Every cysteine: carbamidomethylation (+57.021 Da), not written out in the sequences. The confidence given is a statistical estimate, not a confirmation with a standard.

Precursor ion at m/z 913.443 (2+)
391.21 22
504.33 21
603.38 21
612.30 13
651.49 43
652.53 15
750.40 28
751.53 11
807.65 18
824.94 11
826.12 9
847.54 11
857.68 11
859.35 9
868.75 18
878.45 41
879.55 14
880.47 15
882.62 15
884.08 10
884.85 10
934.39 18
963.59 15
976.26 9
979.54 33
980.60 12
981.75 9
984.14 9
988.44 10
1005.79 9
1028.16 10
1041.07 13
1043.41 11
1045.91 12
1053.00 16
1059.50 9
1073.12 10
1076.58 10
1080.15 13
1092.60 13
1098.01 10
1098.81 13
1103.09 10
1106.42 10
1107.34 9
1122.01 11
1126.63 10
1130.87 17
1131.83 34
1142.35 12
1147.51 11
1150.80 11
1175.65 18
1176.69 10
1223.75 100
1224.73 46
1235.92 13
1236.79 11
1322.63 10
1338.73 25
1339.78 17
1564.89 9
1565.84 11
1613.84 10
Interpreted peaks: 391.21 [y3], 504.33 [y4], 603.38 [b5], 651.49 [y5], 652.53 [y5 isotope], 750.40 [y6], 751.53 [y6 isotope], 807.65 [y13^2+], 847.54 [b7], 878.45 [y7], 879.55 [y7 isotope], 979.54 [y8], 980.60 [y8 isotope], 1059.50 [b9-17], 1076.58 [b9], 1126.63 [y9], 1175.65 [b10], 1176.69 [b10 isotope], 1223.75 [y10], 1224.73 [y10 isotope], 1322.63 [b11], 1338.73 [y11], 1339.78 [y11 isotope], 1564.89 [b13], 1565.84 [b13 isotope], 1613.84 [y13]
Best candidate: IVDCDPFTQVFLESR - very strong
Mods: only the fixed ones; Formula: C81H124N20O26S; Intensity explained: 55%; Precursor neutral mass: 1824.871 Da

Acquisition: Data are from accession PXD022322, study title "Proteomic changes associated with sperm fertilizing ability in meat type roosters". Sample: Gallus gallus. Sample details: material: spermatozoa. The peptides result from digestion with trypsin. MS used: LTQ Orbitrap Velos. Fragment masses are of low resolution, good to about 0.5 m/z.